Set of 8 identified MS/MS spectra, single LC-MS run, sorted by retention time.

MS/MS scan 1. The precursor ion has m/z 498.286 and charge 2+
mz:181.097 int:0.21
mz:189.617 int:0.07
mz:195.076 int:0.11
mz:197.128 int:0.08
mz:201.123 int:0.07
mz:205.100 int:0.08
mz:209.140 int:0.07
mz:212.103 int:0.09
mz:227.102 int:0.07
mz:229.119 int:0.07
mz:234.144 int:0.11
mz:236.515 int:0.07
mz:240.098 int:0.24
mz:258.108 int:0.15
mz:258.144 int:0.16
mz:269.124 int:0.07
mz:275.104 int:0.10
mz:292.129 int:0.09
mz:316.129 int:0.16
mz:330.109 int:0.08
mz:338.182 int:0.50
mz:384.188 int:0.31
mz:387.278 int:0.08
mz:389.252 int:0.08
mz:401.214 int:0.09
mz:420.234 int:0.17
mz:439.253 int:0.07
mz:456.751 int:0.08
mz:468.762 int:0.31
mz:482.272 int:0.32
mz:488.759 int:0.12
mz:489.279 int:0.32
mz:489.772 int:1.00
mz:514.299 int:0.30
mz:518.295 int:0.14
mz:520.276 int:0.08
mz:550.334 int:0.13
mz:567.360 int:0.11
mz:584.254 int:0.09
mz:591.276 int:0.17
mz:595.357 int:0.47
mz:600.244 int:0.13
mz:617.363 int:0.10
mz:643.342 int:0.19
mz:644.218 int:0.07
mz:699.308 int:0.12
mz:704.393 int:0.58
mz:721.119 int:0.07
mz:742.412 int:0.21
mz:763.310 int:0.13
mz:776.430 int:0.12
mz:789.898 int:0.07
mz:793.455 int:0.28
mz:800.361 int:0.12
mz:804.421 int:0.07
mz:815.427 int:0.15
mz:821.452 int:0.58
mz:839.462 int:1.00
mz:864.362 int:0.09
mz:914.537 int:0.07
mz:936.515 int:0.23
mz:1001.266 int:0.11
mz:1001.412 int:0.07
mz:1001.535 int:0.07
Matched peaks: 401.214 -> y(3), 514.299 -> y(4), 643.342 -> y(5), 742.412 -> y(6), 839.462 -> y(7), 420.234 -> y(7)++, 482.272 -> b(4), 595.357 -> b(5), 821.452 -> b(7), 384.188 -> y(3)-NH3, 804.421 -> b(7)-NH3, 567.360 -> a(5), 793.455 -> a(7), 489.279 -> p-H2O++, 489.772 -> p-NH3++, 197.128 -> int PV, 201.123 -> int VE-CO, 227.102 -> int PE, 229.119 -> int VE, 439.253 -> int PVEL
Proposed peptide: RPVELPER
Match confidence: 99%
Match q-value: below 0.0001
Protein: Uncharacterized protein (CT0912, Q8KDY2)
Protein positions: 188-195

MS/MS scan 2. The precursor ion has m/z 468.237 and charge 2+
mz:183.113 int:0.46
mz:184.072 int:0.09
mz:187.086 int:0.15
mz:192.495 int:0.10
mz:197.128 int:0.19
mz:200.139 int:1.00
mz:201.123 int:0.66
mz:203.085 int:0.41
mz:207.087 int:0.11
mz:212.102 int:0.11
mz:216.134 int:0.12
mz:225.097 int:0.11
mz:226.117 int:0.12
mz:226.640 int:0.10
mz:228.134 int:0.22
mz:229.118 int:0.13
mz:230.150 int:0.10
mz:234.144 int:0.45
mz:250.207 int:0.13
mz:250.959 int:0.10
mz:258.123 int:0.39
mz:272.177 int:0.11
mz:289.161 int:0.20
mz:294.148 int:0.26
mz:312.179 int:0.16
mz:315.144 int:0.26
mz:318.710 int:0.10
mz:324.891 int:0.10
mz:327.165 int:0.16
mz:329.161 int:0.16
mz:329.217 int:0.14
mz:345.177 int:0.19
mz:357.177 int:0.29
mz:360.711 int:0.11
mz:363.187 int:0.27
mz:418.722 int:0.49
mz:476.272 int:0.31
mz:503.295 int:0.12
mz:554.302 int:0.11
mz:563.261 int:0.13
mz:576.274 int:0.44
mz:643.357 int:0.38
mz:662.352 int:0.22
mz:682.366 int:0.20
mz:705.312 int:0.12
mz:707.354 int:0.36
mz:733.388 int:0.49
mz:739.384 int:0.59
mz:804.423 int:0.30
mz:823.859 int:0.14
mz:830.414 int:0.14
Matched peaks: 234.144 -> y(2), 363.187 -> y(3), 476.272 -> y(4), 662.352 -> y(5), 733.388 -> y(6), 804.423 -> y(7), 203.085 -> b(2), 216.134 -> y(2)-H2O, 345.177 -> y(3)-H2O, 329.161 -> int AAW
Proposed peptide: MAAWLESK
Match confidence: 99%
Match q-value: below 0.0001
Protein: Leucine--tRNA ligase (leuS, Q8KBY2)
Protein positions: 398-405

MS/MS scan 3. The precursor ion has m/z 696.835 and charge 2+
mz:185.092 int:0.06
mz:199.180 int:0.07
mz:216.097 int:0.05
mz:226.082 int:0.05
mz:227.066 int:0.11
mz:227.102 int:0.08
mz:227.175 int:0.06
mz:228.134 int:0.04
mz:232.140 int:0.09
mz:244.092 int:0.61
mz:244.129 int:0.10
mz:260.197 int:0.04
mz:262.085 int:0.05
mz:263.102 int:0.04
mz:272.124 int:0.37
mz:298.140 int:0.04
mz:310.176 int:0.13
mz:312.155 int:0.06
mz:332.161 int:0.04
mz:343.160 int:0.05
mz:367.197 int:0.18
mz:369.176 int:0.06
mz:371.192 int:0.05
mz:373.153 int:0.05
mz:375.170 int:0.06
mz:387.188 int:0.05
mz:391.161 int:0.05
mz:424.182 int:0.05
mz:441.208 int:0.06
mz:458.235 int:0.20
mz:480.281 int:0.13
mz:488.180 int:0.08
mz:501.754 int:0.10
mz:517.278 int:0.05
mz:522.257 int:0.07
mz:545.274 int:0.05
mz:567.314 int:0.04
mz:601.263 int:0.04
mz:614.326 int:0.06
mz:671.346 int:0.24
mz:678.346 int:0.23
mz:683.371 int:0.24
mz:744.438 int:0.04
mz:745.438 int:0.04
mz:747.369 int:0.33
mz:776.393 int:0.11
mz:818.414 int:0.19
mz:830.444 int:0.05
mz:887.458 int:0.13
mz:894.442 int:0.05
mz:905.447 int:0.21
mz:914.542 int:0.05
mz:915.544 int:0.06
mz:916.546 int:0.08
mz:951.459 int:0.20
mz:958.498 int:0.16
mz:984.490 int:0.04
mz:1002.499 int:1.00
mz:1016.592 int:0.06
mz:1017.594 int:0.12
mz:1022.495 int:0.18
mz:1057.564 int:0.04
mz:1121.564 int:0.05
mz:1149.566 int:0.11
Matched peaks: 232.140 -> y(2), 458.235 -> y(4), 614.326 -> y(6), 671.346 -> y(7), 818.414 -> y(8), 905.447 -> y(9), 1002.499 -> y(10), 501.754 -> y(10)++, 1149.566 -> y(11), 244.092 -> b(2), 391.161 -> b(3), 441.208 -> y(4)-NH3, 984.490 -> y(10)-H2O, 226.082 -> b(2)-H2O, 227.066 -> b(2)-NH3, 373.153 -> b(3)-H2O, 216.097 -> a(2), 185.092 -> int PS, 227.102 -> int PE, 332.161 -> int FPS, 545.274 -> int PSFGGV
Proposed peptide: DQFPSFGGVPEGR
Match confidence: 90%
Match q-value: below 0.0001
Protein: Type I restriction system specificity protein (hsdS-2, Q8KBA9)
Protein positions: 457-469
Likely interfering peptide: DGVVAGFPM[Oxidation]QDIK (2+, m/z 696.84): 260.197 -> y(2), 272.124 -> b(3), 371.192 -> b(4), 747.369 -> y(6), 894.442 -> y(7), 951.459 -> y(8), 1022.495 -> y(9), 1121.564 -> y(10)

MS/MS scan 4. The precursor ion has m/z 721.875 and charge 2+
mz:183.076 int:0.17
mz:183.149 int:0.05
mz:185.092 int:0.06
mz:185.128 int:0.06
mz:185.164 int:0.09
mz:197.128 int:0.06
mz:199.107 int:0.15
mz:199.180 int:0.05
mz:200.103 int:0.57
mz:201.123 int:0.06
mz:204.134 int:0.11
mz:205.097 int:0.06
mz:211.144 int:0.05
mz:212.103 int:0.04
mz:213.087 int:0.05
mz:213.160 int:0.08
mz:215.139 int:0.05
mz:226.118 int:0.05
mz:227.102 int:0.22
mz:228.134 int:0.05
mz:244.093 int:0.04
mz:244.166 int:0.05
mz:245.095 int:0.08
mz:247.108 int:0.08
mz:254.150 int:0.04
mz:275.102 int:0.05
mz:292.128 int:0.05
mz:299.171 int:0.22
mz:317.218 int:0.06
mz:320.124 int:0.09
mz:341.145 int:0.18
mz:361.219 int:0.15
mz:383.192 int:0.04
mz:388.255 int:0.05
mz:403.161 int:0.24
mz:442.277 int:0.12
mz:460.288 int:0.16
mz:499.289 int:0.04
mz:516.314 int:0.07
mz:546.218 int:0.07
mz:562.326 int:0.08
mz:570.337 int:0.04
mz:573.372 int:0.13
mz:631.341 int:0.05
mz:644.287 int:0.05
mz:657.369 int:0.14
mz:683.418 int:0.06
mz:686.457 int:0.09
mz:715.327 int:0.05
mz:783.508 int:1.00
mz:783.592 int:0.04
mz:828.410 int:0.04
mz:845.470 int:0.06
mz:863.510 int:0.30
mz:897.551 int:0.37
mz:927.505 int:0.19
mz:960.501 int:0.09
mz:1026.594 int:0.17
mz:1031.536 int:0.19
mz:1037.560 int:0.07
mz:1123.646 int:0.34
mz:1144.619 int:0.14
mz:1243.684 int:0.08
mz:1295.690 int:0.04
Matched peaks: 442.277 -> y(4), 570.337 -> y(5), 683.418 -> y(6), 927.505 -> y(8), 275.102 -> b(2), 403.161 -> b(3), 863.510 -> y(8)-CH4SO, 247.108 -> a(2)
Proposed peptide: [Gln->pyro-Glu]-QYQLPM[Oxidation]LQPVAR
Match confidence: 90%
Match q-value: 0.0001
Protein: Isoleucine--tRNA ligase (ileS, Q8KFL5)
Protein positions: 345-356

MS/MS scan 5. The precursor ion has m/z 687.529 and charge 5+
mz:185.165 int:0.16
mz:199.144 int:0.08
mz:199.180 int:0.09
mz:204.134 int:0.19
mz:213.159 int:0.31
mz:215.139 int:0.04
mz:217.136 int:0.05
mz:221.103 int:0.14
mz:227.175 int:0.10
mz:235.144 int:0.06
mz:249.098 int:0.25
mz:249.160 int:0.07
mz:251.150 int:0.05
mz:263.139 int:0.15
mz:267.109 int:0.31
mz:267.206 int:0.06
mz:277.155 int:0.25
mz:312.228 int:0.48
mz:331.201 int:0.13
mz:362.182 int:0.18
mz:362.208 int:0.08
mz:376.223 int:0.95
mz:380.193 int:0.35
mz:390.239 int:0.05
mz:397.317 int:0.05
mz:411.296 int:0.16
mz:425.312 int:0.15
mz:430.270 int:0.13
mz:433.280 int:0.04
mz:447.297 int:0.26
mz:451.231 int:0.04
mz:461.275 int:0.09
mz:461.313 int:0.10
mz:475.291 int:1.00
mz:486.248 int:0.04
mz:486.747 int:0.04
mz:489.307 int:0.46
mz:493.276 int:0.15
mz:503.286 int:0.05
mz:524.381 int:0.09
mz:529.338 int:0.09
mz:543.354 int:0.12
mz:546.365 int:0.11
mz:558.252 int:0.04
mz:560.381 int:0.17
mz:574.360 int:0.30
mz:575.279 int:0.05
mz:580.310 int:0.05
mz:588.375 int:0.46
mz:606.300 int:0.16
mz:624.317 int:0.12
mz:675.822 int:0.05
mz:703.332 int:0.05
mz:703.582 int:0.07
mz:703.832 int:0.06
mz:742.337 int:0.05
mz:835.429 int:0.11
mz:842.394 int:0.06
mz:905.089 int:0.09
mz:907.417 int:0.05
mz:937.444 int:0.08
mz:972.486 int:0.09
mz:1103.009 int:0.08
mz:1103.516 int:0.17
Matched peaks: 204.134 -> y(2), 575.279 -> y(5), 972.486 -> y(8), 486.747 -> y(8)++, 742.337 -> y(12)++, 842.394 -> y(14)++, 703.332 -> y(18)+++, 1103.009 -> y(19)++, 905.089 -> y(25)+++, 937.444 -> y(26)+++, 267.109 -> b(2), 380.193 -> b(3), 493.276 -> b(4), 624.317 -> b(5), 558.252 -> y(5)-NH3, 675.822 -> y(11)-H2O++, 249.098 -> b(2)-H2O, 362.182 -> b(3)-H2O, 606.300 -> b(5)-H2O, 1103.516 -> y(19)++ isotope
Proposed peptide: EHLLMPGGGSLHPASHETVDQHMHFIQQDGK
Match confidence: 90%
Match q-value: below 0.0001
Protein: Beta-ketoacyl-[acyl-carrier-protein] synthase III (fabH, Q8KAP2)
Protein positions: 191-221

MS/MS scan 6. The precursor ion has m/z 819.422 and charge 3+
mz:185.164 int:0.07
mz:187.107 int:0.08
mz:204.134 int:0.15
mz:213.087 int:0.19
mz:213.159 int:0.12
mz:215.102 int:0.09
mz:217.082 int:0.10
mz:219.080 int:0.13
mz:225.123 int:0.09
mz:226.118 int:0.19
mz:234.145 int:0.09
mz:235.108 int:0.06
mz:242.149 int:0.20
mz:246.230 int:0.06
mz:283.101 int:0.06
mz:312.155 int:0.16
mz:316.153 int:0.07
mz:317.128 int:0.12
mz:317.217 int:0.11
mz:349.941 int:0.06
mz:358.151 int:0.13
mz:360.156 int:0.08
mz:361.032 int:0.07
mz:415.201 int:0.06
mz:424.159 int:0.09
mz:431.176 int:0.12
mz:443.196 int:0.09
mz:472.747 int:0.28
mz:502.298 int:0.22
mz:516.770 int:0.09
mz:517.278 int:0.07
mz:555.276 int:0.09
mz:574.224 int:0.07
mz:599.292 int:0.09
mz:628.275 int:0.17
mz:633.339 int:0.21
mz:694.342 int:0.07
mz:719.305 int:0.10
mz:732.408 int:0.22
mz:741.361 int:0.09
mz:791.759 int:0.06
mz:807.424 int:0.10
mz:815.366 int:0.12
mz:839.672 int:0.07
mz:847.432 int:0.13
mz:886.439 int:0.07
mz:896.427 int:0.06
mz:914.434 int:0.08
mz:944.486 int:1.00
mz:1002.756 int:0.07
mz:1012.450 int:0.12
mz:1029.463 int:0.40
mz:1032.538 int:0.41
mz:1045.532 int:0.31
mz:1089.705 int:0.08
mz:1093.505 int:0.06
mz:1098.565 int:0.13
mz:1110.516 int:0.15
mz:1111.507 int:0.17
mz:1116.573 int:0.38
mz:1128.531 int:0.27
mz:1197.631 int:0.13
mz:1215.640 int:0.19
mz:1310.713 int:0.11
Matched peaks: 204.134 -> y(2), 317.217 -> y(3), 502.298 -> y(5), 633.339 -> y(6), 732.408 -> y(7), 847.432 -> y(8), 944.486 -> y(9), 472.747 -> y(9)++, 1045.532 -> y(10), 1116.573 -> y(11), 1215.640 -> y(12), 242.149 -> b(2), 599.292 -> b(5), 815.366 -> b(7), 914.434 -> b(8), 1029.463 -> b(9), 1128.531 -> b(10), 187.107 -> y(2)-NH3, 1098.565 -> y(11)-H2O, 1197.631 -> y(12)-H2O, 1310.713 -> y(13)-H2O, 225.123 -> b(2)-NH3, 896.427 -> b(8)-H2O, 1110.516 -> b(10)-H2O, 1111.507 -> b(10)-NH3, 886.439 -> a(8), 185.164 -> int VI-CO, 213.087 -> int PD, 213.159 -> int VI, 215.102 -> int DV, 217.082 -> int TD, 312.155 -> int PDV, 317.128 -> int MGQ, 358.151 -> int NGW, 431.176 -> int TDVD, 443.196 -> int PDVM, 628.275 -> int PDVMGQ
Proposed peptide: IQNGWTDVDVIVATPDVMGQLGK
Match confidence: 99%
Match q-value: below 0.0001
Protein: Large ribosomal subunit protein uL1 (rplA, Q8KG18)
Protein positions: 104-126
Likely interfering peptide: M[Oxidation]ASIDGQVFGSDSLPQLSEMLSK (3+, m/z 819.39): 219.080 -> b(2), 234.145 -> y(2), 694.342 -> y(6), 719.305 -> b(7), 807.424 -> y(7), 1032.538 -> y(9)

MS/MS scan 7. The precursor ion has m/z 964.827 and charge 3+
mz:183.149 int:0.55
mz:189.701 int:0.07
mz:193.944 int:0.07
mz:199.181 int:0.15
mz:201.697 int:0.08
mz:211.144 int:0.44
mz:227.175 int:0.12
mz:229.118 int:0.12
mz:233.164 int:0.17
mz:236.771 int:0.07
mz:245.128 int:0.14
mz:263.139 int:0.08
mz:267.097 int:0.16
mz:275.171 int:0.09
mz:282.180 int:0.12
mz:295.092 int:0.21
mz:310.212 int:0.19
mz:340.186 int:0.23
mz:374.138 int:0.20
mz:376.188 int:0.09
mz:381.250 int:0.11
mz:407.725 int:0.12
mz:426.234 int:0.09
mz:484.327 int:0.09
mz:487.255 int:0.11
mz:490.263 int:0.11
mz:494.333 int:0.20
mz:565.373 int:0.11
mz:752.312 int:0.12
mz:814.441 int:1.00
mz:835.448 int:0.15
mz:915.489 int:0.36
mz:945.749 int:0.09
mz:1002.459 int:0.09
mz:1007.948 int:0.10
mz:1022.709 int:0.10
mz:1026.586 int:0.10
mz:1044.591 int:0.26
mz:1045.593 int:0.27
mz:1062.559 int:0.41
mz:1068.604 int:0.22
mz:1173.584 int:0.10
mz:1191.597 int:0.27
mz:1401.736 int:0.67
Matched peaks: 490.263 -> y(4), 814.441 -> y(8), 407.725 -> y(8)++, 915.489 -> y(9), 1062.559 -> y(10), 1191.597 -> y(11), 1401.736 -> y(13), 282.180 -> b(3), 381.250 -> b(4), 494.333 -> b(5), 565.373 -> b(6), 1173.584 -> y(11)-H2O, 183.149 -> int PL-CO, 211.144 -> int PL, 245.128 -> int FP, 310.212 -> int PLV, 340.186 -> int PIE, 374.138 -> int PEM[Oxidation], 426.234 -> int PGGIT, 487.255 -> int FPIE
Proposed peptide: APLVLAPEM[Oxidation]YGWFPIEFTPGGITVDR
Match confidence: 90%
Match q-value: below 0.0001
Protein: Serine esterase (CT1856, Q8KBD2)
Protein positions: 67-92

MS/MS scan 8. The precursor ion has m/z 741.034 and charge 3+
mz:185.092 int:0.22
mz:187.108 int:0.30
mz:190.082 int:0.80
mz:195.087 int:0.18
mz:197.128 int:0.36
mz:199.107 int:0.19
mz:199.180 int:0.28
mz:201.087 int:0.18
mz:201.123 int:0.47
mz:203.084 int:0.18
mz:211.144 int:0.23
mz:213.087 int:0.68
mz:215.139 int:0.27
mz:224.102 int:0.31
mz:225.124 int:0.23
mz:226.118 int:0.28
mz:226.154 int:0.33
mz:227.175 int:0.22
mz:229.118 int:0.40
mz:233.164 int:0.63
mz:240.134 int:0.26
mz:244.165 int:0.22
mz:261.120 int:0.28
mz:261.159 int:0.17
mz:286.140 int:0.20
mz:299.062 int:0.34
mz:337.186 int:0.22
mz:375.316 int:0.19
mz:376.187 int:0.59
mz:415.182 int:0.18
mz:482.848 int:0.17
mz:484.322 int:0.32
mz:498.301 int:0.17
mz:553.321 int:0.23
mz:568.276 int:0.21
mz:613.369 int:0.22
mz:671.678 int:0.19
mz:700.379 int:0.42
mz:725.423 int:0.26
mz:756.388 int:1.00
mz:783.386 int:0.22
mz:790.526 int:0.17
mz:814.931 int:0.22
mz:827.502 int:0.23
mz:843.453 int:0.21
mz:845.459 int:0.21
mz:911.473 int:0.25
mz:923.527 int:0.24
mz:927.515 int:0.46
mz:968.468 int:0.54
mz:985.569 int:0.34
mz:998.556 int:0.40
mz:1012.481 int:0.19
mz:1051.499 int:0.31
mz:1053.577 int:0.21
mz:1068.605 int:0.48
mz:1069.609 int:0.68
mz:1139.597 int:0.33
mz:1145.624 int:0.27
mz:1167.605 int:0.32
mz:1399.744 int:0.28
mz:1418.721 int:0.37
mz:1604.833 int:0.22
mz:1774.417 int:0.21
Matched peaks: 190.082 -> y(2), 261.120 -> y(3), 261.159 -> b(2), 376.187 -> b(3), 827.502 -> b(7), 985.569 -> b(9), 1399.744 -> b(13), 700.379 -> b(13)++, 233.164 -> a(2)
Proposed peptide: LFDLKPIGTVEADVEAMMAGN
Match confidence: 90%
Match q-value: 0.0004
Protein: Hydroxylamine reductase (hcp, Q8KBT4)
Protein positions: 519-539

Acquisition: The sample was sourced from Chlorobaculum tepidum TLS. Sample conditions: material: whole cell lysate; time: 20 hours post incubation. Protein cleavage by trypsin. The spectra were recorded with HCD fragmentation.